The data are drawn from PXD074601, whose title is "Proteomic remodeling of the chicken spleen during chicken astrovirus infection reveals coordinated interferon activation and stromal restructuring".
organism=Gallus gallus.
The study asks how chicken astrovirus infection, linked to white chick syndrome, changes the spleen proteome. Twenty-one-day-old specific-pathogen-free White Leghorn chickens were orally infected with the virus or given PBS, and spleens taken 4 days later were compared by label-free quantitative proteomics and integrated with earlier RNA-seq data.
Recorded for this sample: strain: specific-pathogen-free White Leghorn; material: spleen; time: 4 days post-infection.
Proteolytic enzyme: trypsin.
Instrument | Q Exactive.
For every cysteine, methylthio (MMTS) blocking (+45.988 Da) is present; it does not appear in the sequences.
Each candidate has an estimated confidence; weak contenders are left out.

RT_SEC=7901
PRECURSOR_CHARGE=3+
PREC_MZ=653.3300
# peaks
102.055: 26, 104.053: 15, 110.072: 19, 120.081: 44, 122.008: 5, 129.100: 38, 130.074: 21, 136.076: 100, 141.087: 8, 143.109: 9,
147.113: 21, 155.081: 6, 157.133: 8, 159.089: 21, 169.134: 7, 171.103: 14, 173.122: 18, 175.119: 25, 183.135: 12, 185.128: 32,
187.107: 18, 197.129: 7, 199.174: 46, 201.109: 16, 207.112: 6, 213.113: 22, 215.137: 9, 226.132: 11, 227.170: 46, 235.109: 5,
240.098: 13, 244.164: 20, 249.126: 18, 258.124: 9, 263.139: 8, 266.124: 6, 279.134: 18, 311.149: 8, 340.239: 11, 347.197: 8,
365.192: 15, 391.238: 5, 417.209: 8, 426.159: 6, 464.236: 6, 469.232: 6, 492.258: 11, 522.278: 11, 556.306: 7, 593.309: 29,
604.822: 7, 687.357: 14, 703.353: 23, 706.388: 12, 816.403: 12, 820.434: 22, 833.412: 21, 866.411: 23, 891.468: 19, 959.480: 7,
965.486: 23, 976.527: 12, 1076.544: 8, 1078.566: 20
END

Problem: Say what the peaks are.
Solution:
mz,ion
102.055,E immonium
104.053,M immonium
110.072,H immonium
136.076,Y immonium
175.119,y1
266.124,b2
365.192,b3
417.209,b7++
492.258,y4
593.309,y5
706.388,y6
820.434,y7
833.412,b7
891.468,y8

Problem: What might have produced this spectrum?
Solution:
#1 QHVPLEEYAANLTSMVR | 0.99

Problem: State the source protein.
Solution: Isoamyl acetate-hydrolyzing esterase 1 homolog (IAH1, A0A8V0XIU4), residues 166 to 182.